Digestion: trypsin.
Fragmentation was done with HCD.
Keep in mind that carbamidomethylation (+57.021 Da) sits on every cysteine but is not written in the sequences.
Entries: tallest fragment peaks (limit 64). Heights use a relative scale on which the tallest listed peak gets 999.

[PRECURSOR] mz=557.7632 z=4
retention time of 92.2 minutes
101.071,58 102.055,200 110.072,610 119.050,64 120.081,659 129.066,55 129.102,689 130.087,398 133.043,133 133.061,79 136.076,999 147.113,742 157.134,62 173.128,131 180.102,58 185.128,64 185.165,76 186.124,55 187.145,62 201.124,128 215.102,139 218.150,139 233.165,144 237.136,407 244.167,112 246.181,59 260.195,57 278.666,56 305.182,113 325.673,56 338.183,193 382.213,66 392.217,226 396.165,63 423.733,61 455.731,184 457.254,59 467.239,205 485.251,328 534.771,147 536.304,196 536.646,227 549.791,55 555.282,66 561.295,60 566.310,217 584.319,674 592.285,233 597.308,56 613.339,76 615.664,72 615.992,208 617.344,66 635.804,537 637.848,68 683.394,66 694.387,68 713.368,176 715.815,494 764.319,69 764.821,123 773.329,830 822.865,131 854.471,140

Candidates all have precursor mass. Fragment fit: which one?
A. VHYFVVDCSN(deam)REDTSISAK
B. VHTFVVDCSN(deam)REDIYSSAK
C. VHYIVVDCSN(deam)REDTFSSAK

B fits best. Matched b and y ions by option: 4 for A, 16 for B and 5 for C.

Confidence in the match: 0.99
Marked peaks: Imm-E (102.055), Imm-H (110.072), Imm-F (120.081), y1-H2O (129.102), y1-NH3 (130.087), Imm-C(cam) (133.043), Imm-Y (136.076), y1 (147.113), y2-NH3 (201.124), int(VD) (215.102), y2 (218.150), b2 (237.136), y3 (305.182), b3 (338.183), y4 (392.217), a4 (457.254), b4-H2O (467.239), b4 (485.251), y9++ (534.771), y5 (555.282), b5-H2O (566.310), b5 (584.319), y10++ (592.285), y11++ (635.804), b6 (683.394), y12++ (715.815), y13-H2O++ (764.319), y13-NH3++ (764.821), y13++ (773.329), y14++ (822.865)